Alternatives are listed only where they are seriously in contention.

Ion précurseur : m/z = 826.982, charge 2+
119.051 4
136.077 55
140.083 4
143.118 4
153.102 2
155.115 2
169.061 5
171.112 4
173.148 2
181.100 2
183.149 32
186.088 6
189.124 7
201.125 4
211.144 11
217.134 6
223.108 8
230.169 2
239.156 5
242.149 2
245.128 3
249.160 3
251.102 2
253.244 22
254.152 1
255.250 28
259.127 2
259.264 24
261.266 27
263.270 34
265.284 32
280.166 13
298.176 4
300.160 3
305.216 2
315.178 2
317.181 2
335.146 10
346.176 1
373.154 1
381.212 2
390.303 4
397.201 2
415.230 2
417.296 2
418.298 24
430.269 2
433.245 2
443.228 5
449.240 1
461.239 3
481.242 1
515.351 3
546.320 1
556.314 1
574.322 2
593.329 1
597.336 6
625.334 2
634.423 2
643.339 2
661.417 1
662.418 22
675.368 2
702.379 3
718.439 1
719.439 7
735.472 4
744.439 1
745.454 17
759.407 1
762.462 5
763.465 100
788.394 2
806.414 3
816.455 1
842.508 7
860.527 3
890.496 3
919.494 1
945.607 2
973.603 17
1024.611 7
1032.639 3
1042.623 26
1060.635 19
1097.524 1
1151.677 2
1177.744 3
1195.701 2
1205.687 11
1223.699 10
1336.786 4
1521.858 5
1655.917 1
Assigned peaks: 189.124 is y2 +GL; 317.181 is y3 +Q; 430.269 is y4 +I; 593.329 is y5 +Y; 890.496 is y8 +PLS; 418.298 is b1 +(+304.21)-L; 515.351 is b2 +P; 662.418 is b3 +F; 763.465 is b4 +T; 860.527 is b5 +P; 973.603 is b6 +L; 1060.635 is b7 +S; 1223.699 is b8 +Y; 1336.786 is b9 +I; 1521.858 is b11 +QG; 171.112 is y2-H2O; 745.454 is b4-H2O; 842.508 is b5-H2O; 1042.623 is b7-H2O; 1205.687 is b8-H2O; 390.303 is a1; 634.423 is a3; 735.472 is a4; 945.607 is a6; 1032.639 is a7; 1195.701 is a8; 183.149 is internal PL-CO; 186.088 is internal QG; 201.125 is internal LS; 211.144 is internal PL; 217.134 is internal PF-CO; 223.108 is internal SY-CO; 242.149 is internal IQ; 245.128 is internal PF; 251.102 is internal SY; 280.166 is internal PLS-H2O; 298.176 is internal PLS; 346.176 is internal PFT; 443.228 is internal PFTP; 461.239 is internal PLSY; 556.314 is internal PFTPL; 574.322 is internal PLSYI; 702.379 is internal PLSYIQ; 136.077 is immonium Y; 305.216 is intact tag
Peptide call: (+304.21)-LPFTPLSYIQGL (99%)
Modified residues: a TMTpro tag on the N-terminus
Matched intensity: 62%
Cleavages seen: 11 of 11
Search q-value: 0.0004
Neutral mass: 1651.949 Da

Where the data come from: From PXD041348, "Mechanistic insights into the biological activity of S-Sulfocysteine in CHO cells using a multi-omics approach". The specimen is from Cricetulus griseus. Conditions of this sample: run type: fraction series; strain: CHO-K1 GS; material: cells; extract: tryptic peptides, high pH reversed-phase fraction; fraction: fraction 4. Protease used: trypsin. Acquired on timsTOF Pro.